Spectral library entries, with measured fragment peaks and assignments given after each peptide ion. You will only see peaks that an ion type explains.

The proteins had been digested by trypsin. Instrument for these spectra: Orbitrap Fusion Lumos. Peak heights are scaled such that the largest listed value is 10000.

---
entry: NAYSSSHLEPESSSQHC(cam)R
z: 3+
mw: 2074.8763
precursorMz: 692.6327
peak_mz: [110.0707,136.0754,158.0921,175.1186,186.0864,312.1294,349.1488,431.1808,472.2070,687.2969,774.3323,861.3633,864.3613,1087.4526,1216.4894,1329.5762,1890.7932]
h: [847,1669,3178,698,1920,772,943,710,1201,664,1210,1676,1372,10000,1673,1814,3586]
ann: ["imm(H)","imm(Y)","a2","y1","b2","internal SSH","b3","y7^2","y3","y5","y6","y7","y15^2","y9","y10","y11","y16"]
Match probability: 0.99